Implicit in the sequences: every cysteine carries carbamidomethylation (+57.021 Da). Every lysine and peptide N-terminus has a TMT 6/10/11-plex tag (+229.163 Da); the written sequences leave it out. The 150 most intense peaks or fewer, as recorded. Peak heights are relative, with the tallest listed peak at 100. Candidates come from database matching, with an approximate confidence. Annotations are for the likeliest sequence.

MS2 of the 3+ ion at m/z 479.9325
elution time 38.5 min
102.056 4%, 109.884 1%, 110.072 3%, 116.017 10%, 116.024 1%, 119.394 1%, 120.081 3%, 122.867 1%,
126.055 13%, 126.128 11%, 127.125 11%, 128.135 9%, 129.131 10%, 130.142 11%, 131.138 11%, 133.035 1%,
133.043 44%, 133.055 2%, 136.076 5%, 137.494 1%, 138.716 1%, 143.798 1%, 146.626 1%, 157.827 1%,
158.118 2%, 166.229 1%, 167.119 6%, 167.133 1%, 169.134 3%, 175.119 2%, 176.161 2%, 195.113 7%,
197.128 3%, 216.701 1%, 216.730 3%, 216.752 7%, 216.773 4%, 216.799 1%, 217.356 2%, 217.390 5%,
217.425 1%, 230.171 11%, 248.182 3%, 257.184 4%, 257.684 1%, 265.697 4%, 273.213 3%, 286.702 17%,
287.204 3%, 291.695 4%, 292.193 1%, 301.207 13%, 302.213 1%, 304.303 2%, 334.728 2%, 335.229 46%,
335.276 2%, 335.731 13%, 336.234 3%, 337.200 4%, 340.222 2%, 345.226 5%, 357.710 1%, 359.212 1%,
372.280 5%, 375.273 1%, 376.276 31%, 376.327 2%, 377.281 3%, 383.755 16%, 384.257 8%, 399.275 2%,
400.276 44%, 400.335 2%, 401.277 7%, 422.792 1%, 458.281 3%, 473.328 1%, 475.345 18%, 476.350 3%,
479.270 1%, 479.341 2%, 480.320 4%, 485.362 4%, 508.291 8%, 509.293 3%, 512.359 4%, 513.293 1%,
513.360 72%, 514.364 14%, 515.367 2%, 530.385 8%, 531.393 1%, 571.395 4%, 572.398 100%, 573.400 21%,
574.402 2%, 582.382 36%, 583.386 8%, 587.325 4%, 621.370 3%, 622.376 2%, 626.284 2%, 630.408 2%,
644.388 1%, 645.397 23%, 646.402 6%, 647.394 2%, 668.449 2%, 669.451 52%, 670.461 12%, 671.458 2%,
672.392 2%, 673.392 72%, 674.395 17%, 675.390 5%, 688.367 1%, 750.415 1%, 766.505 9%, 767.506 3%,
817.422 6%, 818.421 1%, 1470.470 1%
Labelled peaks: 175.119 = y1 +R; 345.226 = y3 +GL; 508.291 = y4 +Y; 621.370 = y5 +I; 750.415 = y6 +E; 359.212 = b1 +E; 458.281 = b2 +V; 587.325 = b3 +E; 688.367 = b4 +T; 817.422 = b5 +E; 102.056 = imm E; 136.076 = imm Y; 230.171 = cleaved tag; 126.128 = reporter ion; 127.125 = reporter ion; 128.135 = reporter ion; 129.131 = reporter ion; 130.142 = reporter ion; 131.138 = reporter ion; 509.293 = y4 M+1; 622.376 = y5 M+1; 818.421 = b5 M+1
Candidate: EVETEIYGLR, probability 90%
Modifications: only the fixed ones; Calculated monoisotopic mass: 1436.7714 Da; Error: +3.0 ppm; Bonds covered: 8 of 9; Protein match: Ribosomal oxygenase 2 (Riox2, Q8CFC1); Organism: Rattus norvegicus; Measured neutral mass: 1436.776 Da
Another precursor seems to contribute: AVLCPPPVK, charge 3, m/z 480.30; its peaks: 376.276 = y1; 400.276 = b2; 475.345 = y2; 513.360 = b3; 572.398 = y3; 669.451 = y4; 673.392 = b4; 766.505 = y5

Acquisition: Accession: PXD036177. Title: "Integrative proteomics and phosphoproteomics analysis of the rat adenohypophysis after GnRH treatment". The material is from Rattus norvegicus. Proteolysis was carried out with trypsin. Instrument = Q Exactive HF; fragmentation = HCD.